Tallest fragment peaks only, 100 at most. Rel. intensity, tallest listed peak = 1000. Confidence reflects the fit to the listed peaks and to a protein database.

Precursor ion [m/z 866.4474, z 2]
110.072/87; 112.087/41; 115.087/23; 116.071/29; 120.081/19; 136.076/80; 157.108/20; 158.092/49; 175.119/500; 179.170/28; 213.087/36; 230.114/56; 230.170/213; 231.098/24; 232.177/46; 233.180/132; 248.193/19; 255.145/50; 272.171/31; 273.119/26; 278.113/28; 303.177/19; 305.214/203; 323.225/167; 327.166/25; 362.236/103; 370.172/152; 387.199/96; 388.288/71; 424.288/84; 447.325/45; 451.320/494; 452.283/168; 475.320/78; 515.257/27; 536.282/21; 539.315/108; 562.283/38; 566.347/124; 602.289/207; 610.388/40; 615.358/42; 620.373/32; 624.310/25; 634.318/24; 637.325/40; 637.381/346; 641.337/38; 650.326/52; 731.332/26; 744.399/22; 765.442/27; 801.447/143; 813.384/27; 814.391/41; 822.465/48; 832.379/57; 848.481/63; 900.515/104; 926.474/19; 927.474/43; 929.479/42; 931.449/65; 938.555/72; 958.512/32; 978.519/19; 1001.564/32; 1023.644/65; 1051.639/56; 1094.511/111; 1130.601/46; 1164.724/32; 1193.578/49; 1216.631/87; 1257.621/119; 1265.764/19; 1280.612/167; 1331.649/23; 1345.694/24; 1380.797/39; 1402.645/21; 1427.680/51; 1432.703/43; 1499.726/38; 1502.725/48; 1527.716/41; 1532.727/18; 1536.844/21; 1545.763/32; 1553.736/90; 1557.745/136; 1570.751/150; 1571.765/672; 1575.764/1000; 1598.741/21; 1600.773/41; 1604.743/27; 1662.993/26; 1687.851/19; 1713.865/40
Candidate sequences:
* [+304.2071]-FSVYVTESQPDR: 99%
PTMs: a TMTpro tag on the N-terminus | Calculated monoisotopic mass: 1730.8800 Da | Precursor error: +0.1 ppm | Intensity explained: 31%
Interpreted peaks: imm. R-17 = 112.087, imm. F = 120.081, imm. Y = 136.076, y1-18 = 157.108, y1-17 = 158.092, y1 = 175.119, y2-17 = 273.119, intact tag = 305.214, y3-17 = 370.172, y3 = 387.199, a1 = 424.288, b1 = 452.283, y4 = 515.257, b2 = 539.315, y5 = 602.289, a3 = 610.388, b3-18 = 620.373, y6 = 731.332, b4 = 801.447, y7 = 832.379, b5 = 900.515, y8 = 931.449, b6 = 1001.564, y9 = 1094.511, b7 = 1130.601, y10 = 1193.578, y11 = 1280.612, b9 = 1345.694

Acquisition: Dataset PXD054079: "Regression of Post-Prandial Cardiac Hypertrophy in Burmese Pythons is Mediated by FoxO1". Derived from Python bivittatus. Experimental condition: material: heart ventricle tissue; mixed: pooled feeding timepoints (TMT multiplex). The digesting enzyme was trypsin. These spectra were measured on Q Exactive HF-X. The peak lists were processed by MaxQuant, which moves fragments of known charge to their 1+ m/z.